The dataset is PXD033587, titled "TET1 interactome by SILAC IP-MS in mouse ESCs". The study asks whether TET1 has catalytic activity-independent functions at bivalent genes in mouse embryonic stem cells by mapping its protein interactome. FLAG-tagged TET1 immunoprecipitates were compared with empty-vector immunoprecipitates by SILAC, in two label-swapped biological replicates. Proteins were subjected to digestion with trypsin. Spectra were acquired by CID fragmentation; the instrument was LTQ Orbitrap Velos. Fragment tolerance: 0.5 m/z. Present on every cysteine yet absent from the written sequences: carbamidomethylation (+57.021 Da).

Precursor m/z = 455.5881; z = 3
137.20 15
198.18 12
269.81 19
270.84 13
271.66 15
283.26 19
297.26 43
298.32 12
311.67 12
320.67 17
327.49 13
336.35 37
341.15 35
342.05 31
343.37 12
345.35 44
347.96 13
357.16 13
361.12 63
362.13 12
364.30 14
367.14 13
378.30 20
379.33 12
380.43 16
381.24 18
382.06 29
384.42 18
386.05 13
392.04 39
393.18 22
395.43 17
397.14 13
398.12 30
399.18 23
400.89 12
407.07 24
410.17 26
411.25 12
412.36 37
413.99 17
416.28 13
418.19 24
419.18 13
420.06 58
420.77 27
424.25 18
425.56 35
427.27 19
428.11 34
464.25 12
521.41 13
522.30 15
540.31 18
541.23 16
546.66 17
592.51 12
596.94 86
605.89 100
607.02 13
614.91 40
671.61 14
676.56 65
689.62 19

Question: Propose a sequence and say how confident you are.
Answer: ER(+10)EDK(+8)PAETK(+8)K(+8)
Est. probability: 99%
Not ruled out: n/a

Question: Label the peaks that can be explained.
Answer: y6²⁺ = 345.35, b3 = 425.56, y4 = 521.41, b4 = 540.31, y5 = 592.51, b10²⁺ = 605.89, b5 = 676.56, y6 = 689.62

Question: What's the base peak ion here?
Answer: The peak at m/z 605.89 belongs to b10²⁺, i.e. the first 10 residues (EREDKPAETK), charge 2+.

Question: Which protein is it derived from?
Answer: LIM domain and actin-binding protein 1 (Lima1, Q9ERG0), residues 515 to 525.

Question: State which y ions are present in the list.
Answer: y4, y5 and y6.

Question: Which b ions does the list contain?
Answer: b3, b4, b5 and b10.